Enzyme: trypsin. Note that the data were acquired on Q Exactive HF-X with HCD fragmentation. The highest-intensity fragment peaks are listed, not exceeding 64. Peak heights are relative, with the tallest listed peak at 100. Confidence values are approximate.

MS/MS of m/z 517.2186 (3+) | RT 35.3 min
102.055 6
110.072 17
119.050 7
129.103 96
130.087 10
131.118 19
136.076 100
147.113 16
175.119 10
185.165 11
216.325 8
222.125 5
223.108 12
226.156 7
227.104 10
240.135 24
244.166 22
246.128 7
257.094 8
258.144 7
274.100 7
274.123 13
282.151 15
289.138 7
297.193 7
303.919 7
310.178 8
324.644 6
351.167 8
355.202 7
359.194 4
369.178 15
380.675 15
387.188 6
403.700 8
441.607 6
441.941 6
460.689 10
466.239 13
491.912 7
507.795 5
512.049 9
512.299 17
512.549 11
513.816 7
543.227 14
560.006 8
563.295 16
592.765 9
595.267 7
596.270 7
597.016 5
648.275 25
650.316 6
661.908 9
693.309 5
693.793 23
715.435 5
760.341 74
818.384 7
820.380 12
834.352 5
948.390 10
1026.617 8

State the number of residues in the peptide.
The peptide is 12 residues long.

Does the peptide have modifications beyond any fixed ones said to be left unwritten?
Yes. To report: carbamidomethylation on C7.

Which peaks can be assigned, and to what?
147.11 (y1 +K), 310.18 (y2 +Y), 834.35 (y6), 948.39 (y7 +N), 543.23 (y8++ +H), 592.77 (y9++ +V), 693.79 (y11++ +SD), 129.10 (y1-H2O), 130.09 (y1-NH3), 223.11 (a2), 110.07 (imm. H), 136.08 (imm. Y)

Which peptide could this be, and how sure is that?
YSDVHNC[Carbamidomethyl]SYNYK, probability 0.99